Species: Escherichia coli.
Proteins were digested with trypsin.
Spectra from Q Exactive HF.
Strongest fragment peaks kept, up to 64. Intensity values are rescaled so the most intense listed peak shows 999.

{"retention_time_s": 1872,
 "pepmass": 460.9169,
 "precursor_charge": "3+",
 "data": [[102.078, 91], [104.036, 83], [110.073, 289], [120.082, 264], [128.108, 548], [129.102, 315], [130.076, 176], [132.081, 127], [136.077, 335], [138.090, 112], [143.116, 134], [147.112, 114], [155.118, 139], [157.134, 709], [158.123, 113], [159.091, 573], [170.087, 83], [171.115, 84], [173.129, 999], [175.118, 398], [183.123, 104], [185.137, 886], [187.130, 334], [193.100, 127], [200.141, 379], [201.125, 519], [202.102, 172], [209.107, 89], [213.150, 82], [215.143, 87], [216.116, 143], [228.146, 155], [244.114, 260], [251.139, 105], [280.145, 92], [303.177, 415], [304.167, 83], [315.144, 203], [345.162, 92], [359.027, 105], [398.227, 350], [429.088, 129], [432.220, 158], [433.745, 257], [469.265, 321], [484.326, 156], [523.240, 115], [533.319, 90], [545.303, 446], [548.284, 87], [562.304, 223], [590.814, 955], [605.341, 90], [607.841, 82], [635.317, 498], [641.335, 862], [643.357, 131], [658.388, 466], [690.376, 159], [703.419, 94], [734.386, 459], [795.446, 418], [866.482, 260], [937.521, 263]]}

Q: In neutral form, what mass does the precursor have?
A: 1379.729 Da [(m/z − 1.00728) × 3].

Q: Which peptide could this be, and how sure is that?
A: VTGWAAHIIEQR
How sure: secure

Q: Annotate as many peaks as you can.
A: immonium H (110.073); immonium W (159.091); a2 (173.129); y1 (175.118); b2 (201.125); y2 (303.177); int. GWA (315.144); y6++ (398.227); y3 (432.220); y7++ (433.745); y8++ (469.265); y4 (545.303); y9++ (562.304); y10++ (590.814); y11++ (641.335); y5 (658.388); y6 (795.446); y7 (866.482); y8 (937.521)

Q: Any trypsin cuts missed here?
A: No.

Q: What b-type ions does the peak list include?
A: b2.